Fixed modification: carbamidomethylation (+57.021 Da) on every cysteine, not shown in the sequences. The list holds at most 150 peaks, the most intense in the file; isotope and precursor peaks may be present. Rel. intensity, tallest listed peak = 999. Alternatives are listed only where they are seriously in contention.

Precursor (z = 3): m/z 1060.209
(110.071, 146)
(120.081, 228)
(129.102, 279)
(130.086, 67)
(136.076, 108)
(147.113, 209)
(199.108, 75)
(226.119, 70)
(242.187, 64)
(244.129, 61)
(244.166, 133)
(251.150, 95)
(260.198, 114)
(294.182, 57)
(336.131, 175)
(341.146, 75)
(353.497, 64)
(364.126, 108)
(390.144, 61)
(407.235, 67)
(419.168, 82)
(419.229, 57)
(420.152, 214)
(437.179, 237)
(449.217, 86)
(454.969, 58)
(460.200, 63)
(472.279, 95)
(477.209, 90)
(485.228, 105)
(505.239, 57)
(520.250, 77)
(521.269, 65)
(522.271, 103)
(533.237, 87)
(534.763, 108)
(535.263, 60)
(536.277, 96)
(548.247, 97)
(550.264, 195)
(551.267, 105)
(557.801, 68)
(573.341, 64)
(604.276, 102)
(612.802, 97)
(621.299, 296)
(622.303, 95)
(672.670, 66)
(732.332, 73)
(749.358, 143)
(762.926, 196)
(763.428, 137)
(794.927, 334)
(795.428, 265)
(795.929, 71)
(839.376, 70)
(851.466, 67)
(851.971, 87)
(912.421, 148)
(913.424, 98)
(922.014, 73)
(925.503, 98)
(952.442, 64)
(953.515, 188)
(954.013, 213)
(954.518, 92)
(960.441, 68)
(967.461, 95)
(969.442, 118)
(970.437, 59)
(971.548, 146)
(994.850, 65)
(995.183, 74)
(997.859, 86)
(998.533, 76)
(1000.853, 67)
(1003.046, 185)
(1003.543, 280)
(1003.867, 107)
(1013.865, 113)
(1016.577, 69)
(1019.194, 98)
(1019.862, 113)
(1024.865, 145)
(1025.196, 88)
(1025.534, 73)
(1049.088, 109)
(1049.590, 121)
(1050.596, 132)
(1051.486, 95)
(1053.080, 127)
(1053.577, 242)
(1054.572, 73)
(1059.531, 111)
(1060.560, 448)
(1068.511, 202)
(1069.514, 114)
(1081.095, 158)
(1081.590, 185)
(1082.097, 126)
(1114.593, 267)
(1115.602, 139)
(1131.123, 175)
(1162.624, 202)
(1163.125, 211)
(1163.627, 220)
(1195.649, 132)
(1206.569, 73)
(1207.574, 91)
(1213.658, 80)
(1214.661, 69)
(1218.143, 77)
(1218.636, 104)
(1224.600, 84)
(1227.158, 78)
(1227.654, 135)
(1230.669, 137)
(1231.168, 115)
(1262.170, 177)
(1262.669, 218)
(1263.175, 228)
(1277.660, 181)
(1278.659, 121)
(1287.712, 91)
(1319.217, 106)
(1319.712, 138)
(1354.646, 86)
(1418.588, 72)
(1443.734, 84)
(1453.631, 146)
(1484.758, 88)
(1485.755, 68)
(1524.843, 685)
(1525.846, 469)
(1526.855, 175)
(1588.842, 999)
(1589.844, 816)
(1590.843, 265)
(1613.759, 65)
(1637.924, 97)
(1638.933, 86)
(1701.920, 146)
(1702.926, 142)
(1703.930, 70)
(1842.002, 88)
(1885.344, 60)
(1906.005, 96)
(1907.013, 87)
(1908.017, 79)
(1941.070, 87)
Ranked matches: {"[Acetyl]-M[Oxidation]SEHLAQYGVVGFLPTLYPRPIDEM[Oxidation]IK": 0.99}
Molecular formula: C145H224N34O42S2 | Monoisotopic mass: 3177.5879 Da | Explained intensity: 54% | Backbone bonds with an ion: 13 of 26 | Residues whose order the peaks leave open: M1-L5, A6-Q7, G9-V10, G12-F13, P15-L17, P19-D23
Annotated peaks: y1 (147.113), y2 (260.198), y3 (407.235), y4 (536.277), y9 (1114.593), y9 2+ (557.801), y10 (1277.660), y13 (1588.842), y13 2+ (794.927), y14 (1701.920), y14 2+ (851.466), y16 (1906.005), y16 2+ (953.515), y17 2+ (1003.046), y19 2+ (1081.095), y20 2+ (1162.624), y22 2+ (1262.170), y1-H2O (129.102), y1-NH3 (130.086), y2-H2O (242.187), y4-CH4SO (472.279), y9-CH4SO (1050.596), y10-CH4SO (1213.658), y13-CH4SO (1524.843), y13-CH4SO 2+ (762.926), y14-CH4SO (1637.924), y16-CH4SO (1842.002), y17-CH4SO (1941.070), y19-CH4SO 2+ (1049.088), y21-NH3 2+ (1218.143), int. YGVV (419.229), Imm-H (110.071), Imm-F (120.081), Imm-Y (136.076), y13-CH4SO 2+ isotope (763.428), y13 2+ isotope (795.428), y13 2+ 2nd isotope (795.929), y14 2+ isotope (851.971), y16 2+ isotope (954.013), y16 2+ 2nd isotope (954.518), y17 2+ isotope (1003.543), y19-CH4SO 2+ isotope (1049.590), y19 2+ isotope (1081.590), y19 2+ 2nd isotope (1082.097), y9 isotope (1115.602), y20 2+ isotope (1163.125), y20 2+ 2nd isotope (1163.627), y10-CH4SO isotope (1214.661), y21-NH3 2+ isotope (1218.636), y22 2+ isotope (1262.669), y22 2+ 2nd isotope (1263.175), y10 isotope (1278.659), y13-CH4SO isotope (1525.846), y13-CH4SO 2nd isotope (1526.855), y13 isotope (1589.844), y13 2nd isotope (1590.843), y14-CH4SO isotope (1638.933), y14 isotope (1702.926), y14 2nd isotope (1703.930), y16 isotope (1907.013), y16 2nd isotope (1908.017)

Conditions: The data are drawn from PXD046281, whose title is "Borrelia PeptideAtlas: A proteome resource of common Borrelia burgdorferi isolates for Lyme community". The biological material was derived from Borreliella burgdorferi. The sample: run type: fraction series; strain: B31-5A4; extract: total proteome, high pH reversed-phase fractionation; fraction: fraction 14.